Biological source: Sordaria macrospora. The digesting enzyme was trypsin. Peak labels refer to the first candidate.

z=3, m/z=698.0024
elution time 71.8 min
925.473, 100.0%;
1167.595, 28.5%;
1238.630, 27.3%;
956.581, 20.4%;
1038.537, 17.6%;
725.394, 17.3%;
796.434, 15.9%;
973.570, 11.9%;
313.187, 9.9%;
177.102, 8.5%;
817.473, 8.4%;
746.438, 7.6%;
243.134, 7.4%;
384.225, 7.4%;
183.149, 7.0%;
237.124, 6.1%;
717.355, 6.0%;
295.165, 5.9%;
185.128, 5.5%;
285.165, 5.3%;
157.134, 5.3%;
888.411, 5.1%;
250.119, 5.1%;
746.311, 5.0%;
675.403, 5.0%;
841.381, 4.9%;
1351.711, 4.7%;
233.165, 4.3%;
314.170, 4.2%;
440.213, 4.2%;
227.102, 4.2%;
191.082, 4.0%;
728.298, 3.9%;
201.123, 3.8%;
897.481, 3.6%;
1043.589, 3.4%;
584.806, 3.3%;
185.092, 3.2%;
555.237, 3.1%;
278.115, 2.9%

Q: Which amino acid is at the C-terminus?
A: A = alanine.

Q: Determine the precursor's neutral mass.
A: Multiplying (m/z − 1.00728) by 3 gives a neutral mass of 2090.985 Da.

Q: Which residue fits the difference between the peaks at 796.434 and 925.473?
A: Delta = 129.039; match: glutamate (E) (residue mass 129.043).

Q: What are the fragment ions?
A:
237.124	y2
285.165	b2
725.394	b6
796.434	b7
925.473	b8
1038.537	b9
1167.595	b10
1238.630	b11
1351.711	b12
897.481	a8
157.134	internal AI-CO
185.128	internal AI
243.134	internal EI
314.170	internal AEI

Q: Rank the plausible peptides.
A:
- RQPLTEAEIEAIETGC[+57.0215]GFA | 0.99

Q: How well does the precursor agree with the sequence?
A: From the calculated m/z, 698.0054, an error of -4.2 ppm follows.

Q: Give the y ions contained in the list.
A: y2.